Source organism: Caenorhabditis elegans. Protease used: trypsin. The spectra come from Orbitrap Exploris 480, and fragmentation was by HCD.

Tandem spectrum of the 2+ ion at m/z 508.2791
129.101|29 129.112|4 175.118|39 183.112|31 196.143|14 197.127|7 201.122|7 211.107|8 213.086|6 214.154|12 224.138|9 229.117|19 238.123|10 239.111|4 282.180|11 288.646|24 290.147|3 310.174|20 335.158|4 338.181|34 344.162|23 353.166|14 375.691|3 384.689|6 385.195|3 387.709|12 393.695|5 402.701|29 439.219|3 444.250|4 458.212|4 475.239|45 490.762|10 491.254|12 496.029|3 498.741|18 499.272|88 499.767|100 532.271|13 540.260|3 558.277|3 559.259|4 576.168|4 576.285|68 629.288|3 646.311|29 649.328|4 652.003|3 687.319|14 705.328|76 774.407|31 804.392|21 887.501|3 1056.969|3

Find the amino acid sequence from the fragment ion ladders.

Precursor (2+) at m/z 508.2791: neutral mass 1014.544 Da.

For the y series, read from the C-terminus and start from water plus a proton (19.018):
y1 175.118: +156.100 = R
y2 290.147: +115.029 = D
y4 532.271: +242.124 = a gap (could be E + L/I, or K + N, in either order)
y5 646.311: +114.040 = N
y6 774.407: +128.096 = K
y7 887.501: +113.094 = L/I
From the final y ion to the full peptide (MH+): 128.05 = Q

Result: QLKN<242.124>DR, incomplete where a mass is shown. L = Leu or Ile.

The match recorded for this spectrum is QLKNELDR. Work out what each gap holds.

242.124 Da is EL, whose residues add up to 242.127.
The whole peptide comes to 1014.546 Da, against 1014.544 measured.

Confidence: 0.99
Assigned peaks: 175.118 y1, 290.147 y2, 532.271 y4, 646.311 y5, 774.407 y6, 387.709 y6(2+), 887.501 y7, 444.250 y7(2+), 629.288 y5-NH3, 224.138 b2-H2O, 214.154 a2, 499.272 prec-H2O(2+), 499.767 prec-NH3(2+), 129.112 immonium R